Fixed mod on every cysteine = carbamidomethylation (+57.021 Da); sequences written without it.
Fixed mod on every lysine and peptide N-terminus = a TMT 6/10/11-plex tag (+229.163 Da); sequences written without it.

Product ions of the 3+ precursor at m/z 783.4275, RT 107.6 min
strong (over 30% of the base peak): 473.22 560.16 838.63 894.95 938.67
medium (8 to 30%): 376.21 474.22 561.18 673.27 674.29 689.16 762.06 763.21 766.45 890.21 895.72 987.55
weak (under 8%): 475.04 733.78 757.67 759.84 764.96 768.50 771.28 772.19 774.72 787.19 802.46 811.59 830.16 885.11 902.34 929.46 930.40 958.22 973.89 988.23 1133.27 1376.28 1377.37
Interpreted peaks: 376.21 y1 +K | 473.22 y2 +P | 560.16 y3 +S | 673.27 y4 +I | 890.21 b6 | 1133.27 b8 +GW | 689.16 b10++ +NE | 838.63 b12++ +WI | 894.95 b13++ +I | 938.67 b14++ +S | 768.50 y5-H2O | 474.22 y2 iso1 | 561.18 y3 iso1 | 674.29 y4 iso1
Interpretation: VDFADIGWNEWIISPK
Confidence in the match: very likely, 90%
Alternatives: none in contention
Precursor mass error: -0.5 ppm
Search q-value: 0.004
From protein: Growth/differentiation factor 10 (Gdf10, P97737)
Precursor neutral mass: 2347.261 Da

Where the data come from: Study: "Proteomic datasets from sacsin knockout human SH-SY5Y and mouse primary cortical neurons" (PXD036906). Derived from Mus musculus. The proteins were cleaved with trypsin. The data were collected using CID fragmentation. Fragment m/z values are accurate only to about 0.5.